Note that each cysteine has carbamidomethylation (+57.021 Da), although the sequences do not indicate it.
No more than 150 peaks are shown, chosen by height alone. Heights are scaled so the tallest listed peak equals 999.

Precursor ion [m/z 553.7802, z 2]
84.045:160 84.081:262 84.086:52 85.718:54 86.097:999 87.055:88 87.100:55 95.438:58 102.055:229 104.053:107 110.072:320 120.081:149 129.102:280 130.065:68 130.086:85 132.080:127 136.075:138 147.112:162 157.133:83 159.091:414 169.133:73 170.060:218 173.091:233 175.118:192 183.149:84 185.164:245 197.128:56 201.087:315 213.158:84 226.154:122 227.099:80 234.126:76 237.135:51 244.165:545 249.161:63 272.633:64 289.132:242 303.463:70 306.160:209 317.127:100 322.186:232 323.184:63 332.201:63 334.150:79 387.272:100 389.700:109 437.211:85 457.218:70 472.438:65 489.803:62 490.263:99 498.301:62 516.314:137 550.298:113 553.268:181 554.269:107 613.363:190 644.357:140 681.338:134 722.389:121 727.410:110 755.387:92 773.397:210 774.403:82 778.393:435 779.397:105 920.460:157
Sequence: WFEESALPK (prob. 99%)
Calculated mass: 1105.5444 Da
Matched intensity: 44%
Bonds covered: 5 of 8
Protein match: Nuclease/nucleotidase/phosphoesterase (BATR1942_14010, A0ABM5M0M4)
Position in protein: 292-300
Species: Bacillus atrophaeus
Neutral mass: 1105.546 Da
Order not shown by the fragments: E4-L7
Annotation:
  147.11 y1
  244.17 y2
  644.36 y6
  773.40 y7
  920.46 y8
  334.15 b2
  129.10 y1-H2O
  130.09 y1-NH3
  226.15 y2-H2O
  498.30 y5-NH3
  249.16 y5-H2O(2+)
  755.39 y7-H2O
  306.16 a2
  84.05 immonium E-H2O
  84.08 immonium K-NH3
  86.10 immonium L/I
  102.06 immonium E
  120.08 immonium F
  159.09 immonium W
  87.10 immonium L/I 13C
  774.40 y7 13C

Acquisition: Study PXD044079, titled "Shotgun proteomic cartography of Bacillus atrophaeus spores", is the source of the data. organism=Bacillus atrophaeus ATCC 9372. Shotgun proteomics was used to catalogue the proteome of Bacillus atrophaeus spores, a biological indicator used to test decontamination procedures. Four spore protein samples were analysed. The peptides result from digestion with trypsin. For these measurements the instrument was Q Exactive HF.